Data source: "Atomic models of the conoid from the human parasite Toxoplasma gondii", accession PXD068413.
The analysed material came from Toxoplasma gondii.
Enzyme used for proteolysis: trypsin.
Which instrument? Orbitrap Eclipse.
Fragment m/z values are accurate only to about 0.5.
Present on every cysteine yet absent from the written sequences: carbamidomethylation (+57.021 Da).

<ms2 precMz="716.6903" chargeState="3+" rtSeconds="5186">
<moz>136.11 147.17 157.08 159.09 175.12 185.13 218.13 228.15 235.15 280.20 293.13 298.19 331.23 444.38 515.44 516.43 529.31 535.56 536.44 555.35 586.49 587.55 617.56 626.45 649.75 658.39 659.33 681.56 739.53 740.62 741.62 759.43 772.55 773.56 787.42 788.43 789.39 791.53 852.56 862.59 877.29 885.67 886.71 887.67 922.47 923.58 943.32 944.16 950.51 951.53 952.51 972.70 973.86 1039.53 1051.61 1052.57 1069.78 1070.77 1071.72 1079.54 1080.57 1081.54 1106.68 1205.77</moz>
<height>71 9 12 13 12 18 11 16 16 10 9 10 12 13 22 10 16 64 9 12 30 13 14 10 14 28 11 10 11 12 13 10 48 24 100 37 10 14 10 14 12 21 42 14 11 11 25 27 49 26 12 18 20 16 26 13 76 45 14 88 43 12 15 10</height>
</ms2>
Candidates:
#1 RGGEEEEYEPSLWAALLAK [99%]
Modified residues: none
Formula: C96H146N24O32
Precursor mass error: -2.1 ppm
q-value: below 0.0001
From protein: Apicomplexan specific, related protein (TGME49_219500, S8FZF3)
Measured neutral mass: 2147.049 Da
Residues whose order the peaks leave open: R1-E5
Peaks accounted for: [(787.42, "b7"), (1079.54, "b9"), (1069.78, "y10"), (136.11, "Y immonium"), (535.56, "y10++"), (950.51, "b8"), (772.55, "y7"), (1070.77, "y10 isotope"), (1080.57, "b9 isotope"), (788.43, "b7 isotope"), (586.49, "y6"), (658.39, "b6"), (951.53, "b8 isotope"), (773.56, "y7 isotope"), (515.44, "y5"), (885.67, "y8"), (972.70, "y9"), (529.31, "b5"), (159.09, "W immonium"), (587.55, "y6 isotope"), (444.38, "y4"), (331.23, "y3"), (922.47, "a8"), (218.13, "y2"), (659.33, "b6 isotope"), (759.43, "a7"), (681.56, "y12++"), (516.43, "y5 isotope"), (147.17, "y1")]